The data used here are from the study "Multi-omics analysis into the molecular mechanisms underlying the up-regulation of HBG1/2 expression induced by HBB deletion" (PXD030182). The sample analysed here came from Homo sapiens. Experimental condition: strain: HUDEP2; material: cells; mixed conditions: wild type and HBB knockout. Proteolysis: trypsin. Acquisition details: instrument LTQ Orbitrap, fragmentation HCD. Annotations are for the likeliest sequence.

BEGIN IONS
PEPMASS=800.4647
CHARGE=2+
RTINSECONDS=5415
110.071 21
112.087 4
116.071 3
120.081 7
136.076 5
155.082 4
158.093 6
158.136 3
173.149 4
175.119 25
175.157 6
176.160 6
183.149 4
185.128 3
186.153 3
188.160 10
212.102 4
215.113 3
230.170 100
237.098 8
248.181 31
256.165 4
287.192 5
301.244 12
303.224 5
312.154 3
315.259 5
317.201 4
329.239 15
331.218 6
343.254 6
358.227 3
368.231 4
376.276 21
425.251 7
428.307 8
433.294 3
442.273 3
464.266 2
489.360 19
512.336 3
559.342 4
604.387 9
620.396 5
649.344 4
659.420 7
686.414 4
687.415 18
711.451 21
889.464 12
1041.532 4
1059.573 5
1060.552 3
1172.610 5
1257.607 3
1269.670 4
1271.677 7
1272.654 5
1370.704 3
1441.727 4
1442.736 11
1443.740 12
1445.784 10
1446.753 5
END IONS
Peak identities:
  112.087 immonium R-NH3
  158.093 y1-NH3+
  175.119 y1+
  230.170 cleaved tag
  301.244 a1+
  329.239 b1+
  368.231 y3-NH3+
  425.251 y4-NH3+
  428.307 b2+
  442.273 y4+
  464.266 y9++
  559.342 b3+
  711.451 y7+
  889.464 b6+
  1059.573 b8+
  1172.610 y11+
  1271.677 y12+
Sequence: [+229.1629]-VVMNTDLGVGPIR [highly likely, 90%]
PTMs: a TMT 6/10/11-plex tag on the N-terminus; Molecular formula: C67[13C]4H123N18[15N]O20S; Protein's organism: Homo sapiens; Neutral mass: 1598.915 Da; Order not fixed by the main ion series: T5-D6, L7-G8, G10-I12